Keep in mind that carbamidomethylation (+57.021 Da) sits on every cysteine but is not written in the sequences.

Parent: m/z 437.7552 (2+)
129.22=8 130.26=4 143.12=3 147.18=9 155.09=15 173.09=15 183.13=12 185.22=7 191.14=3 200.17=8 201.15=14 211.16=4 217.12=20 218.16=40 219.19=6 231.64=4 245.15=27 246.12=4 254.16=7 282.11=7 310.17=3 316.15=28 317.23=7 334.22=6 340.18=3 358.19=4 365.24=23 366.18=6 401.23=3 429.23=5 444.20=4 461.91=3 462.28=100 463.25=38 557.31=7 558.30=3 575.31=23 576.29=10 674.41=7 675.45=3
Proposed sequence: EAVLPFAK - 0.99
Calculated mass: 873.4960 Da; Bond coverage: 6 of 7; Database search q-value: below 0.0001; Species: Trichodesmium erythraeum; Stretches of unproven order: E1-A2
Fragment matches:
129.22=8 [?] 130.26=4 [?] 143.12=3 [?] 147.18=9 [y1] 155.09=15 [?] 173.09=15 [a2] 183.13=12 [b2-H2O] 185.22=7 [?] 191.14=3 [?] 200.17=8 [y2-H2O] 201.15=14 [b2] 211.16=4 [?] 217.12=20 [?] 218.16=40 [y2] 219.19=6 [?] 231.64=4 [y4²⁺] 245.15=27 [?] 246.12=4 [?] 254.16=7 [?] 282.11=7 [b3-H2O] 310.17=3 [?] 316.15=28 [?] 317.23=7 [?] 334.22=6 [?] 340.18=3 [?] 358.19=4 [?] 365.24=23 [y3] 366.18=6 [y3 isotope] 401.23=3 [?] 429.23=5 [?] 444.20=4 [?] 461.91=3 [?] 462.28=100 [y4] 463.25=38 [y4 isotope] 557.31=7 [y5-H2O] 558.30=3 [?] 575.31=23 [y5] 576.29=10 [y5 isotope] 674.41=7 [y6] 675.45=3 [y6 isotope]

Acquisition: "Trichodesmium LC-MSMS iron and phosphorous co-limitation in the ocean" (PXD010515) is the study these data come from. Taxon: Trichodesmium erythraeum IMS101. The sample: strain: IMS101. Enzymatic digestion was performed using trypsin. Acquired on Orbitrap Fusion. MS2 resolution: low (0.5 m/z tolerance).